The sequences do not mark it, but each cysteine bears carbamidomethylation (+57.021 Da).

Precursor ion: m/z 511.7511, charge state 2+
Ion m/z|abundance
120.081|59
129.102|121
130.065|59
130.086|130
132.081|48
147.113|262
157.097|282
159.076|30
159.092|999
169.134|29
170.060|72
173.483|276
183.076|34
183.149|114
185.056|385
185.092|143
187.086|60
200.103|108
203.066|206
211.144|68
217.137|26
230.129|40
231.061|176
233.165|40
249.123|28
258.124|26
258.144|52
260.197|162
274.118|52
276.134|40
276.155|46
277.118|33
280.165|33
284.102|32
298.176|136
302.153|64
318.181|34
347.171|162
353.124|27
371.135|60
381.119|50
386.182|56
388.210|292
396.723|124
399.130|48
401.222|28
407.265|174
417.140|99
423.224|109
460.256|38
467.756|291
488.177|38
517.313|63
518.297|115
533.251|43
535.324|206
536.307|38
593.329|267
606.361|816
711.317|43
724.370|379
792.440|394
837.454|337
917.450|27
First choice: DDWAQFLK
Confidence: very high, 99%
PTMs: none | Calculated mass: 1021.4869 Da | Precursor error: +0.7 ppm | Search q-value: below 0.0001 | From protein: Elongation factor P (CHLRE_16g691000v5, A0A2K3CSJ6)
Labelled peaks: imm. F = 120.081; y1-H2O = 129.102; y1-NH3 = 130.086; y1 = 147.113; imm. W = 159.092; AQ internal = 200.103; a2 = 203.066; WA-CO internal = 230.129; b2 = 231.061; WA internal = 258.124; y2 = 260.197; QF internal = 276.134; AQF internal = 347.171; WAQ internal = 386.182; y6-NH3(2+) = 388.210; y6(2+) = 396.723; b3-H2O = 399.130; y3 = 407.265; b3 = 417.140; AQFL internal = 460.256; b4 = 488.177; y4-H2O = 517.313; y4-NH3 = 518.297; WAQF internal = 533.251; y4 = 535.324; y5 = 606.361; y6 = 792.440
Further peaks fit a co-eluting peptide: SPLMGLFEK (2+, m/z 511.27): b2 = 185.092; y2 = 276.155; b3 = 298.176; y3 = 423.224; y4 = 536.307; y5 = 593.329; y6 = 724.370; y7 = 837.454

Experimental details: Source organism: Chlamydomonas reinhardtii. Recorded for this sample: material: soluble secretome of mating gametes; extract: SDS-PAGE gel slice, tryptic digest. The protein sample was treated with trypsin for digestion. Acquisition: HCD on Orbitrap Fusion.